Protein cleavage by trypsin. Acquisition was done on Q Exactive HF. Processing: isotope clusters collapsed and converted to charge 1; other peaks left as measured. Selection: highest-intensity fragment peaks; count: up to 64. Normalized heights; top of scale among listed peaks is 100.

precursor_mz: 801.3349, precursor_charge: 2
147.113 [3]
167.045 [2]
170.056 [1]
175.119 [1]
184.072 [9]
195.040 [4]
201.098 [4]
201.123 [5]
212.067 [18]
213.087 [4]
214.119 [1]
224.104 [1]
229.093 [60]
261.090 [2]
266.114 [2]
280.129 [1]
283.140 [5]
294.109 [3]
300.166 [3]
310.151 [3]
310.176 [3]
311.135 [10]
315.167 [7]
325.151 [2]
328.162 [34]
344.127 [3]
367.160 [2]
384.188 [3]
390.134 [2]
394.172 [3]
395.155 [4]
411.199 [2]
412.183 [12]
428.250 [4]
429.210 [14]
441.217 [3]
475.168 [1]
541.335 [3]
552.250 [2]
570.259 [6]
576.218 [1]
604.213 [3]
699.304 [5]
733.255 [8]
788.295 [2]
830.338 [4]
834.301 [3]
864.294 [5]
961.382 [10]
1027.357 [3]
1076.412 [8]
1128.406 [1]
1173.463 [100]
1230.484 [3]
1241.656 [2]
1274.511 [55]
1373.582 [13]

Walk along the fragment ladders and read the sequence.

The precursor's neutral mass is 1600.655 Da, given m/z 801.3349 and charge 2+.

y fragments, read from the C-terminus, starting with one water and one proton (19.018):
y1 147.113: +128.095 = K
y2 310.176: +163.063 = Y
y3 441.217: +131.041 = M
y4 570.259: +129.042 = E
y5 699.304: +129.045 = E
y6 830.338: +131.034 = M
y7 961.382: +131.044 = M
y8 1076.412: +115.030 = D
y9 1173.463: +97.051 = P
y10 1274.511: +101.048 = T
y11 1373.582: +99.071 = V
The whole peptide (MH+) lies 228.08 above the last y ion, matching perhaps M + P, or N + N (order unknown)

Reading from the N-terminal end, the b series starts at a proton (1.007):
b2 229.093: +228.086 = perhaps M + P, or N + N (order unknown)
b3 328.162: +99.069 = V
b4 429.210: +101.048 = T

The steps fix {228.086}VTPDMMEEMYK, where a mass stands for residues that they leave open.

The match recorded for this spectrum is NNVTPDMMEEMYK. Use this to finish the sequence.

The gap of 228.086 is NN, calculated 228.086.
The whole peptide comes to 1600.657 Da, against 1600.655 measured.

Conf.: 0.99
Assignments: [(147.113, "y1"), (310.176, "y2"), (441.217, "y3"), (570.259, "y4"), (699.304, "y5"), (830.338, "y6"), (961.382, "y7"), (1076.412, "y8"), (1173.463, "y9"), (1274.511, "y10"), (1373.582, "y11"), (229.093, "b2"), (328.162, "b3"), (429.210, "b4"), (552.250, "y4-H2O"), (212.067, "b2-NH3"), (310.151, "b3-H2O"), (311.135, "b3-NH3"), (411.199, "b4-H2O"), (412.183, "b4-NH3"), (201.098, "a2"), (300.166, "a3"), (201.123, "int. VT"), (213.087, "int. PD"), (214.119, "int. NV"), (261.090, "int. ME"), (315.167, "int. NVT"), (344.127, "int. PDM"), (390.134, "int. MEE"), (475.168, "int. PDMM"), (604.213, "int. PDMME"), (733.255, "int. PDMMEE")]